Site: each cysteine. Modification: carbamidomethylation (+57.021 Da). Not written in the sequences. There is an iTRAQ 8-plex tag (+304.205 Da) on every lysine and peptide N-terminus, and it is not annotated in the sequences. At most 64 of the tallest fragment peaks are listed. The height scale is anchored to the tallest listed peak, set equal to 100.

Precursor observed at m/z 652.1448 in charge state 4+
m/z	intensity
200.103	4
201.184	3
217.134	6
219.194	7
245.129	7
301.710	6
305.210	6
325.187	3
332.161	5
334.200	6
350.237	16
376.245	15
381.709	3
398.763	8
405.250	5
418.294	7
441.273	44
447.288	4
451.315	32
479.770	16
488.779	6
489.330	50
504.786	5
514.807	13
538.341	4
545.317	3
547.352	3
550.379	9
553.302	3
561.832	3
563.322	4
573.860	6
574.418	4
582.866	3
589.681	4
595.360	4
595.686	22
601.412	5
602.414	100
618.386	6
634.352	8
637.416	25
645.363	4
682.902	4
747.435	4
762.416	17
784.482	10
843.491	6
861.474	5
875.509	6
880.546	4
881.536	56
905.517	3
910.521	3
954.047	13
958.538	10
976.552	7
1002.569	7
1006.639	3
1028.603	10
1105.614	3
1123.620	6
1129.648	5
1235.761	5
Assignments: 200.103 AQ internal; 217.134 FP-CO internal; 245.129 FP internal; 305.210 intact tag; 332.161 PFS internal; 376.245 b1; 405.250 IPPP internal; 441.273 y5²⁺; 451.315 y1; 489.330 b2; 514.807 y6²⁺; 550.379 y2; 574.418 a3; 602.414 b3; 637.416 y3; 784.482 y4; 881.536 y5; 905.517 y14²⁺; 954.047 y15²⁺; 1002.569 y16²⁺; 1028.603 y6; 1129.648 y7; 1235.761 b10
What it could be:
1. AIIPPPLSAAQITFPFSVK, 99%
Modifications: only the fixed ones; Elemental formula: C111[13C]14H201N27[15N]2O30; Error: -0.1 ppm; Bonds covered: 13 of 18; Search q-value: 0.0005; From protein: Elongator complex protein 1 (PTTT1_LOCUS26963, A0A8J9S6Q5); Organism: Phaeodactylum tricornutum; Precursor neutral mass: 2604.550 Da

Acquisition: Organism: Phaeodactylum tricornutum. Trypsin digestion, iTRAQ 8-plex labelling, fractionation, IMAC phosphopeptide enrichment for phospho runs, LC-MS/MS on LTQ Orbitrap Velos or Velos Pro. Recorded for this sample: material: cells. Peptides were produced with trypsin as the protease. MS instrument: LTQ Orbitrap Velos.